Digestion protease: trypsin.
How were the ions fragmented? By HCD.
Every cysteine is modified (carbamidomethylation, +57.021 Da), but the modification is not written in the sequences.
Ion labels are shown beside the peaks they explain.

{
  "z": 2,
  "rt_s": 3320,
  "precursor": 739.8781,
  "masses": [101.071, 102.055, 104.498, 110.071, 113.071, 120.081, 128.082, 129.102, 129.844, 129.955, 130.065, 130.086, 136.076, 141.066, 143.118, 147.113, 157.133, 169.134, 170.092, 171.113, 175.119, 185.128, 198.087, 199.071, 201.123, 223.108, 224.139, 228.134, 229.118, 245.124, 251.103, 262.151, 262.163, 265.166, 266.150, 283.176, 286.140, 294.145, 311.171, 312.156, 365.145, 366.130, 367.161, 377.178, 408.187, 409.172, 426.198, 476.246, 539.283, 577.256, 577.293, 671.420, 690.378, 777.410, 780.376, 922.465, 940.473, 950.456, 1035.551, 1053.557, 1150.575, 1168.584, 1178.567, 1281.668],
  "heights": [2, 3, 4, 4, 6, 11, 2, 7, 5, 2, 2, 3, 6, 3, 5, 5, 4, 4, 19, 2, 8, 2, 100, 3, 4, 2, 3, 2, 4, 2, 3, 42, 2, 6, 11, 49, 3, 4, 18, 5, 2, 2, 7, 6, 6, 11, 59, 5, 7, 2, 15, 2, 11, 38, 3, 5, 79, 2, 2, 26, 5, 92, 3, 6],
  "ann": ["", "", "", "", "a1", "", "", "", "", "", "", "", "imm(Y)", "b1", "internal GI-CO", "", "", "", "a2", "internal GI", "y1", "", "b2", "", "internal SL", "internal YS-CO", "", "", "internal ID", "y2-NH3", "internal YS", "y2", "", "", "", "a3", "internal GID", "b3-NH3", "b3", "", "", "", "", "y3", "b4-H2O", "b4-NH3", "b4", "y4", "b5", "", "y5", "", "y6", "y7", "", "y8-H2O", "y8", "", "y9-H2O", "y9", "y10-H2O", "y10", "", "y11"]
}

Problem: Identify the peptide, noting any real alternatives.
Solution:
1) (+26)-NGIDIYSLTVDSR	0.85

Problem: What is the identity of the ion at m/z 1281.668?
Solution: The m/z 1281.668 peak is y11, meaning the last 11 residues (IDIYSLTVDSR), charge 1+.

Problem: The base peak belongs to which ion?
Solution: The signal at m/z 198.087 is annotated b2: the first 2 residues (NG), charge 1+.

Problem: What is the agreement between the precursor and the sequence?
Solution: A theoretical m/z of 739.8779 puts the error at +0.3 ppm.